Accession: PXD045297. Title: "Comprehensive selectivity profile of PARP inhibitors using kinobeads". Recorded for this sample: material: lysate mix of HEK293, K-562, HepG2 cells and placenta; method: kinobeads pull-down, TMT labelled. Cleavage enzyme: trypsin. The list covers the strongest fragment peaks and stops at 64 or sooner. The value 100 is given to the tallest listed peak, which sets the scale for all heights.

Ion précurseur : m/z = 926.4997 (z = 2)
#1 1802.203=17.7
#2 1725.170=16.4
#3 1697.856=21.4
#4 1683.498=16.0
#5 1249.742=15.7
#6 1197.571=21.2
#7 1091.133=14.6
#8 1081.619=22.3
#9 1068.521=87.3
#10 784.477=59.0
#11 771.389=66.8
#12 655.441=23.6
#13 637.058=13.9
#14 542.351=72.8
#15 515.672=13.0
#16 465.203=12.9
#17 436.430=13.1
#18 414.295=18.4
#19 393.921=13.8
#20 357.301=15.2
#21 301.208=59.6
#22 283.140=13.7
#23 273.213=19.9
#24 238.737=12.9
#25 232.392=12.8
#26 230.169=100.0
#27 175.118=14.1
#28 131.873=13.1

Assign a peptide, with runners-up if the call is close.
[TMT6plex]-AIQLEPAEPGQAWGR (confidence 0.99)

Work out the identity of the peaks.
y1 (175.118), whole tag (230.169), a1 (273.213), internal-PGQ (283.140), b1 (301.208), b2 (414.295), b3 (542.351), b4 (655.441), y7 (771.389), b5 (784.477), y10 (1068.521), b8 (1081.619), y11 (1197.571)

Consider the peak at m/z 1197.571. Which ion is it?
The signal at m/z 1197.571 corresponds to y11, namely the last 11 residues (EPAEPGQAWGR), charge 1+.

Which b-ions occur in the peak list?
b1, b2, b3, b4, b5 and b8.

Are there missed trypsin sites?
No.